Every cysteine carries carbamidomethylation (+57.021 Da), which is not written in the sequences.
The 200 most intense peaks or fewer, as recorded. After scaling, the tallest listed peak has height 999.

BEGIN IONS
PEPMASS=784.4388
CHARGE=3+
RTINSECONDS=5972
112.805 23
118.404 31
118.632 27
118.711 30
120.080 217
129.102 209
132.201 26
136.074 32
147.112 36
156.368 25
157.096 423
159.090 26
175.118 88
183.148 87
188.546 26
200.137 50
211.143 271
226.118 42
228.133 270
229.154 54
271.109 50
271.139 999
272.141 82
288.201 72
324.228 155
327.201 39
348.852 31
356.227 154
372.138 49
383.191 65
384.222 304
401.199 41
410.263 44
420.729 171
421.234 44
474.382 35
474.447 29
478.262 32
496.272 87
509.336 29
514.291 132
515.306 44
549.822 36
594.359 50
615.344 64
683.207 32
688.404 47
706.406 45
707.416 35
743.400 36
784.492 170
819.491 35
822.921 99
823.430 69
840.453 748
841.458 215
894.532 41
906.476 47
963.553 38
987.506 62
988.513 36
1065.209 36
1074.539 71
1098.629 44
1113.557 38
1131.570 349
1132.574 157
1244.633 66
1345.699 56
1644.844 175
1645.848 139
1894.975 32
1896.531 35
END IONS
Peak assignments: y1 +R 175.118 | y2 +L 288.201 | y4 +PE 514.291 | y5 +T 615.344 | y6 +Q 743.400 | y7 +P 840.453 | y7^2 420.729 | y8 +F 987.506 | y9 +S 1074.539 | y10 +G 1131.570 | y12 +TI 1345.699 | y15 +PTT 1644.844 | y15^2 822.921 | b1 +[+43.0058]-L 157.096 | b2 +N 271.139 | b3 +L 384.222 | b5 +PI 594.359 | y10-H2O 1113.557 | a1 129.102 | a3 356.227 | LP-CO internal 183.148 | NL-CO internal 200.137 | LP internal 211.143 | PQ internal 226.118 | NL internal 228.133 | LPI internal 324.228 | PTTT internal 401.199 | F immonium 120.080 | b2 iso1 272.141 | y7^2 iso1 421.234 | y15^2 iso1 823.430 | y7 iso1 841.458 | y8 iso1 988.513 | y10 iso1 1132.574 | y15 iso1 1645.848
Sequence: [+43.0058]-LNLPILPTTTIGSFPQTPELR
P(correct): 90%
Elemental formula: C107H175N27O32
Explained intensity: 79%
Bond coverage: 15 of 20
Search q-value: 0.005
Order not fixed by the main ion series: P4-I5, P7-T9, T10-I11, P18-E19

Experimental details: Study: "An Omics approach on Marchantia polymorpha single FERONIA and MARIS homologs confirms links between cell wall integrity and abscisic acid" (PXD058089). Sample organism: Marchantia polymorpha. Sample details: run type: fraction series; material: thallus with rhizoids; pooled conditions: Tak-1, Tak-2, Mpfer-1, Mpmri-1; extract: strong cation exchange fractionation; fraction: SCX fraction 5. Digested with trypsin. The mass spectrometer used was Q Exactive Plus, with HCD as the fragmentation method.